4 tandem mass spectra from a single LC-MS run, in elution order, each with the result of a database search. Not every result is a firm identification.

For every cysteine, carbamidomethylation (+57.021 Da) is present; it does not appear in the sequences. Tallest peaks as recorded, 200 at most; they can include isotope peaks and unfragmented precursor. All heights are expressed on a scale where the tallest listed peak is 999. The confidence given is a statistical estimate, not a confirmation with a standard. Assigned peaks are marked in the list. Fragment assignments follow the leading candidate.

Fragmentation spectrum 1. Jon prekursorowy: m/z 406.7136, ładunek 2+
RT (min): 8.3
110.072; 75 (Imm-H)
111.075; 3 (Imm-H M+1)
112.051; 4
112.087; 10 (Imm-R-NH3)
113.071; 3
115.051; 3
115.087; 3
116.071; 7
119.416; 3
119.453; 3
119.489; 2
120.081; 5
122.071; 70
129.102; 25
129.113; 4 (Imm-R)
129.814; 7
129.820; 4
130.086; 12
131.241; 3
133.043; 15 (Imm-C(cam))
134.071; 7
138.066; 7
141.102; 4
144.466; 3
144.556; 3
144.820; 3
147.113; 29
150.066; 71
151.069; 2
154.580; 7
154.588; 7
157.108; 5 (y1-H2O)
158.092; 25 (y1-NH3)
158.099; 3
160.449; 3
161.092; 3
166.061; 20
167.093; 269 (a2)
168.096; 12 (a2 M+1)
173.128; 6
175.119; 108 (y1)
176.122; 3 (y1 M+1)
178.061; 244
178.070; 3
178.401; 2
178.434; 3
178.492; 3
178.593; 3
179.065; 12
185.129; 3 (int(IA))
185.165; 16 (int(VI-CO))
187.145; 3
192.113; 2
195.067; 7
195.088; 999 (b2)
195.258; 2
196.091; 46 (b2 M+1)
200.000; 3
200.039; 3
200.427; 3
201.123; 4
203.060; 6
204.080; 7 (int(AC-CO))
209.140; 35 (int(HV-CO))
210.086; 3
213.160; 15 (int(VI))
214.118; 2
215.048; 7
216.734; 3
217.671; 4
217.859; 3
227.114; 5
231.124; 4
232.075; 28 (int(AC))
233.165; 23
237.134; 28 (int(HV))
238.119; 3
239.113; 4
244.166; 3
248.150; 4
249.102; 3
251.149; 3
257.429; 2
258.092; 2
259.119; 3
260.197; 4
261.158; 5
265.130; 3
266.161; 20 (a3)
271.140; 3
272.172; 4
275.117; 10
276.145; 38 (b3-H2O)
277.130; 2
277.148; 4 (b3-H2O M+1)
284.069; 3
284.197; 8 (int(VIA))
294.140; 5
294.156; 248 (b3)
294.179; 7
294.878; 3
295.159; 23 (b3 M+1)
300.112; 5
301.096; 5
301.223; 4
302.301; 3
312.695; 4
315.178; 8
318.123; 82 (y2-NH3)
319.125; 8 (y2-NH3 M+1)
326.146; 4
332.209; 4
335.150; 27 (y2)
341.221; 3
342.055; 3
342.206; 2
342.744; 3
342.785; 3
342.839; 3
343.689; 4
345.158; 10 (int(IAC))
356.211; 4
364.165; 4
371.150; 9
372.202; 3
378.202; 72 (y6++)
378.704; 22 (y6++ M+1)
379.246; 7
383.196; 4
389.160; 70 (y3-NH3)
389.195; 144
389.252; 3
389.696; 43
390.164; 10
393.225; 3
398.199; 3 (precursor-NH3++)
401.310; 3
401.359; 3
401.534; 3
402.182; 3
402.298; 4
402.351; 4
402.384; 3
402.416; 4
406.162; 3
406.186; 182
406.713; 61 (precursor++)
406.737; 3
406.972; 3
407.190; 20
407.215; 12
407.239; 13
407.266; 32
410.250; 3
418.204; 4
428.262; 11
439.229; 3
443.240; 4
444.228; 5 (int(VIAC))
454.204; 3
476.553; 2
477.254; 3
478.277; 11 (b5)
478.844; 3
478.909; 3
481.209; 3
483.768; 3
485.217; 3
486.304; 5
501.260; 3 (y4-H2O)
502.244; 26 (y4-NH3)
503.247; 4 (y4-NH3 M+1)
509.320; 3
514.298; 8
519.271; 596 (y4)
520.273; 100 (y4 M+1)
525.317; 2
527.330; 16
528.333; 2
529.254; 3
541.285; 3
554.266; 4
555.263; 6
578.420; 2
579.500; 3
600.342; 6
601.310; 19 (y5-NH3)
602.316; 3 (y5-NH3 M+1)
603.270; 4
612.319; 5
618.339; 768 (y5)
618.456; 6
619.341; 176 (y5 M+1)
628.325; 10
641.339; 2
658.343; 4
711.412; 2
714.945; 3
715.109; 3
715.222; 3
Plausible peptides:
1. GHVIACR: very likely, 90%
Bond coverage: 5 of 6
Order not fixed by the main ion series: I4-A5

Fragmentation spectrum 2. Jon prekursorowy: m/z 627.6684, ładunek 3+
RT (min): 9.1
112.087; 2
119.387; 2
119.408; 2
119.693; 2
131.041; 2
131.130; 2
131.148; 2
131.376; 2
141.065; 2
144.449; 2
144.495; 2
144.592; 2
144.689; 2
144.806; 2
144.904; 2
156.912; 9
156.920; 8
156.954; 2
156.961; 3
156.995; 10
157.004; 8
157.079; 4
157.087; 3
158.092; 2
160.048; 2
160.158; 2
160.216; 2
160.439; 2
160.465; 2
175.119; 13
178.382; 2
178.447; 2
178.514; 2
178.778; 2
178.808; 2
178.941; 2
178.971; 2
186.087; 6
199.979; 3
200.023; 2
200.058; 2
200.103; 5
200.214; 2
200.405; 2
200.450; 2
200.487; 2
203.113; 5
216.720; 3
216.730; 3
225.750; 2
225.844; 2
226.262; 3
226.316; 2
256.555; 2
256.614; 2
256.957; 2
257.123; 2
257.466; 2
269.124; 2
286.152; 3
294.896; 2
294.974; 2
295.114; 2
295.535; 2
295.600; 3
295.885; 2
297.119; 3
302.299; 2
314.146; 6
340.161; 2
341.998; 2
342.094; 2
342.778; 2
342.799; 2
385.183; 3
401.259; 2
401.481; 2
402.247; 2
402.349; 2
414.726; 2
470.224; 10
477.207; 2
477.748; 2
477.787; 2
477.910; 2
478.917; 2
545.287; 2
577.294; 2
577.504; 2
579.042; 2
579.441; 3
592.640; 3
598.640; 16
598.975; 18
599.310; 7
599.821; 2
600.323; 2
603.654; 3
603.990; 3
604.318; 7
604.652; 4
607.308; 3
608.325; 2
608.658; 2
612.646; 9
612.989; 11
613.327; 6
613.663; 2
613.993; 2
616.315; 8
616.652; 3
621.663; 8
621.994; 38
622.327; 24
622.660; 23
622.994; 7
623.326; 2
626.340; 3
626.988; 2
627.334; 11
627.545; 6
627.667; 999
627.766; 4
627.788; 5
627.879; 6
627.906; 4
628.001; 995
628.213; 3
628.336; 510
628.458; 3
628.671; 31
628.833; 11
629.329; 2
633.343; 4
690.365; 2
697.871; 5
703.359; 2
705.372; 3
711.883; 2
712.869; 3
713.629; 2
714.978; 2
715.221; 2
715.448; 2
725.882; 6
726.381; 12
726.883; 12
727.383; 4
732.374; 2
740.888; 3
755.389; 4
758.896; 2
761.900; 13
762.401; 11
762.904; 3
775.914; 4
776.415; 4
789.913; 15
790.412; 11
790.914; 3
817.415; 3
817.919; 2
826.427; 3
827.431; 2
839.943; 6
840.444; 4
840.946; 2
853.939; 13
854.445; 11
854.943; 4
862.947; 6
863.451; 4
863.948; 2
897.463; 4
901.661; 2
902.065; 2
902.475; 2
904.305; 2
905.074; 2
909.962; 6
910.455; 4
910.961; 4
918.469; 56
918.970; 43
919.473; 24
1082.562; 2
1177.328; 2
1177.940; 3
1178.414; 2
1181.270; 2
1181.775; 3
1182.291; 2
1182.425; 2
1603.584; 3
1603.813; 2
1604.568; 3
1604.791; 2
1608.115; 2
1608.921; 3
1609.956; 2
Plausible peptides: unknown

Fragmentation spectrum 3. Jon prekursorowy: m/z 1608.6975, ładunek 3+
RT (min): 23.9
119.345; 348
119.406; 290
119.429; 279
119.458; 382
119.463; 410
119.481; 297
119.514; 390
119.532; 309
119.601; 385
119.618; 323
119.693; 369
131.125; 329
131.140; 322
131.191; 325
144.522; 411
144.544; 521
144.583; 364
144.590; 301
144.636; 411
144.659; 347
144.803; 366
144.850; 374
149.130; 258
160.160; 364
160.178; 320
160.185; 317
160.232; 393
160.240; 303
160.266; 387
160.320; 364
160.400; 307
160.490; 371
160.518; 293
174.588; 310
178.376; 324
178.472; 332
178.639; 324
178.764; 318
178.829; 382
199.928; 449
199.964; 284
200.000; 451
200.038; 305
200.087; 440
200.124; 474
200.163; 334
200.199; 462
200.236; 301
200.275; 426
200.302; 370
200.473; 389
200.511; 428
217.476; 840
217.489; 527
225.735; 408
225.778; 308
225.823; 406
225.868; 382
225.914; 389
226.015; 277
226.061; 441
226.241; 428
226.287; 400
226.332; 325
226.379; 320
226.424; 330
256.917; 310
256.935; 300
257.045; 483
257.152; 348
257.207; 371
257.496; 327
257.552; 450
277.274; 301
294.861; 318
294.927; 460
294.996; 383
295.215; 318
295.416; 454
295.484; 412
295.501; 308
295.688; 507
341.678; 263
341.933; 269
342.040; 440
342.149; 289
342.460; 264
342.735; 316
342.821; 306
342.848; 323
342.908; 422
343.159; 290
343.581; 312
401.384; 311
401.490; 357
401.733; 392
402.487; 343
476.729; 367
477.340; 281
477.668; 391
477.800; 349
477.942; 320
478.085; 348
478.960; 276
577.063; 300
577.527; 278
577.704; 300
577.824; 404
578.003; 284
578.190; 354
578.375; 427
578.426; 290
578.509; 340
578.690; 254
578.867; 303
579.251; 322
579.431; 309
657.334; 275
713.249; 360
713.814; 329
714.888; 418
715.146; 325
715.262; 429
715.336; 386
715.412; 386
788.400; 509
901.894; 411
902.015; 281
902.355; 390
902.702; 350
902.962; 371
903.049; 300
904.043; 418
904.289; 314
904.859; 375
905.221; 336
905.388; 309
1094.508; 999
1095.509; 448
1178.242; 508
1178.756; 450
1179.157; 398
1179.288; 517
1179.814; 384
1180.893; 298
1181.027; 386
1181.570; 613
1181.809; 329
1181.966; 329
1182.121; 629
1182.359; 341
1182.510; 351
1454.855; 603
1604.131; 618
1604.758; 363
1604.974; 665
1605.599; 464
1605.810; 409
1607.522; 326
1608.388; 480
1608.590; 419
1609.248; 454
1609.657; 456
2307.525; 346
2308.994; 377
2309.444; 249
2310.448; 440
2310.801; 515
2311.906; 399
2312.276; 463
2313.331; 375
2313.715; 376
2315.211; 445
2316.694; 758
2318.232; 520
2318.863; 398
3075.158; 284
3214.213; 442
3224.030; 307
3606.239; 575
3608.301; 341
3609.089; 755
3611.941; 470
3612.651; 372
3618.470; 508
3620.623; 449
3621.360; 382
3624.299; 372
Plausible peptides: unknown

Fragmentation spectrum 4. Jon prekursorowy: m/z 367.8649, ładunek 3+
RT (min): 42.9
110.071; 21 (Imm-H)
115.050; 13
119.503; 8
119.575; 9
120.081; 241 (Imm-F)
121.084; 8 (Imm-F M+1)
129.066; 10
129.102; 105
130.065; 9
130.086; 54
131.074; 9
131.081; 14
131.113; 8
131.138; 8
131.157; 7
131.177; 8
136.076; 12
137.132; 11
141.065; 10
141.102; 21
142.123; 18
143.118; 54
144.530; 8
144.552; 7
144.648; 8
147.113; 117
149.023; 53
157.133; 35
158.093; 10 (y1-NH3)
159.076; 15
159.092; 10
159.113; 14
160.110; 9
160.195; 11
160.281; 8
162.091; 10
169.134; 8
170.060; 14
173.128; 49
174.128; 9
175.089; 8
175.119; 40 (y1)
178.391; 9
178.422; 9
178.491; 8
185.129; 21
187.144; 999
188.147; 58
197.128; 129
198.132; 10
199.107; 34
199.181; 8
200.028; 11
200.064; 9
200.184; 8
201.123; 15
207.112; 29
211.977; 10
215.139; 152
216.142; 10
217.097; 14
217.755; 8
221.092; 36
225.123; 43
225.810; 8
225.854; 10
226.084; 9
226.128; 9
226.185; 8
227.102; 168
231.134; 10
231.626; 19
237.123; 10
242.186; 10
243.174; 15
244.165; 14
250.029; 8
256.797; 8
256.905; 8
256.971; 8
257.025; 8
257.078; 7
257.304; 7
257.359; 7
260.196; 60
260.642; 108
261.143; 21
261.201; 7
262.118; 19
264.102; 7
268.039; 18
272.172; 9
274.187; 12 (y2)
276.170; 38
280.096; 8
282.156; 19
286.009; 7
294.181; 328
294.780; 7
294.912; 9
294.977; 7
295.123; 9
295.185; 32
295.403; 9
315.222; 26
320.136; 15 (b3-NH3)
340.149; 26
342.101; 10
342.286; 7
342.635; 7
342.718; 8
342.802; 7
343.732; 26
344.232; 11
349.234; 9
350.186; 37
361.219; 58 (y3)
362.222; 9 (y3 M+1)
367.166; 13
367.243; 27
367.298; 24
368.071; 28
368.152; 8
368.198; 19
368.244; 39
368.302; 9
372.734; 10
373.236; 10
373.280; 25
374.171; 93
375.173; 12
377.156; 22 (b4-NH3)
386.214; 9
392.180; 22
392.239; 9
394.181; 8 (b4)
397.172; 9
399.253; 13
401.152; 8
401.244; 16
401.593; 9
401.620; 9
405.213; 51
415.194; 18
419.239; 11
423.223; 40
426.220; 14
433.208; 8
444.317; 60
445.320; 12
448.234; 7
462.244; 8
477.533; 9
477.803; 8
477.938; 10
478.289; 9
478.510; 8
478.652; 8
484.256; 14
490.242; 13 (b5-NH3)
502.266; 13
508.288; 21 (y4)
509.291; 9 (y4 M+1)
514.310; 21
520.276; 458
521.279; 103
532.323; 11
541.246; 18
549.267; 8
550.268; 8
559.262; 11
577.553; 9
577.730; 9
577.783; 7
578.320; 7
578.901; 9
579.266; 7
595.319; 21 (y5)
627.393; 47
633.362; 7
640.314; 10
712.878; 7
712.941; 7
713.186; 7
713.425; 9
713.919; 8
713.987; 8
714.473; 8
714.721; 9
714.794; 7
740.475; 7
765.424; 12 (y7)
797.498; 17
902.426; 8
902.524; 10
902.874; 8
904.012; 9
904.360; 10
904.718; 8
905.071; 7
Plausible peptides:
1. QAHGLSFSVR: very likely, 90%
Bond coverage: 7 of 9
Order not fixed by the main ion series: Q1-H3

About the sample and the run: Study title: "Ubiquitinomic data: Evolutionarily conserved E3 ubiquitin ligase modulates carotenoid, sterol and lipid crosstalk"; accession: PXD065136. Taxonomy: Phaffia rhodozyma. Recorded for this sample: strain: CBS 6938; genotype: wild type; material: cells; time: 12 h culture; extract: K-ε-GG ubiquitin remnant peptide enrichment. Digested with trypsin. Mass spectrometer Q Exactive HF-X, fragmentation HCD.